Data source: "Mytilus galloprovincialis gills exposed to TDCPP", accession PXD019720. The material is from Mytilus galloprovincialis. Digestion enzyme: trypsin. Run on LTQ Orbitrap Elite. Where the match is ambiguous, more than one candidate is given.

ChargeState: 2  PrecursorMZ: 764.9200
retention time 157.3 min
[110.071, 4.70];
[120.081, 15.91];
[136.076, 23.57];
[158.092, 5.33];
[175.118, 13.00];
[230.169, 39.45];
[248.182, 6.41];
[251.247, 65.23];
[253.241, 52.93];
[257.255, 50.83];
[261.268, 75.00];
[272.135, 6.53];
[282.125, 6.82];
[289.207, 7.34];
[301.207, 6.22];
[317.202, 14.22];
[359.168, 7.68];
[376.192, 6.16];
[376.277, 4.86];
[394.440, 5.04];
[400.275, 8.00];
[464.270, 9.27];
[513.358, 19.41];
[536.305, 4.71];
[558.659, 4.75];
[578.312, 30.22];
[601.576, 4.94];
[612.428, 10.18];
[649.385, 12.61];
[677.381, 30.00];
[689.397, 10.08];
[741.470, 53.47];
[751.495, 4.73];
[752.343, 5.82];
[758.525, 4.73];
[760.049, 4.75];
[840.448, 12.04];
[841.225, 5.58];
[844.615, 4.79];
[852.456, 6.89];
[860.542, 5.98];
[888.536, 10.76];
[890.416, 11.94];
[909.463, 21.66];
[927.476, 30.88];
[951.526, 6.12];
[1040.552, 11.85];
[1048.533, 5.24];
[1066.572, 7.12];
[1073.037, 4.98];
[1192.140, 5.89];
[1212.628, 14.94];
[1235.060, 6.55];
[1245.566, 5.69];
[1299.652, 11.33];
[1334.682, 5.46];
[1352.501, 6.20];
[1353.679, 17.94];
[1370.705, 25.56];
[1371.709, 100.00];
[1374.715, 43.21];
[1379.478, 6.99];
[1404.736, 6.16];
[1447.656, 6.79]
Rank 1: [+229.1629]-SFNVYSIISNR
Match confidence: 99%
Other candidates: none found
Chemical formula: C66[13C]4H110N17[15N]O20
Theoretical neutral mass: 1527.8248 Da
Matched intensity: 33%
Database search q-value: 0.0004
Neutral mass: 1527.825 Da
Labelled peaks:
whole tag 230.169
b6 927.476
b3 578.312
b4 677.381
Y immonium 136.076
b6-H2O 909.463
F immonium 120.081
y10 1212.628
b1 317.202
y1 175.118
a4 649.385
b5 840.448
b7 1040.552
y6 689.397
b2 464.270
y3-NH3 359.168
a1 289.207
y7 852.456
y2-NH3 272.135
y3 376.192
y8 951.526
y1-NH3 158.092
y9-NH3 1048.533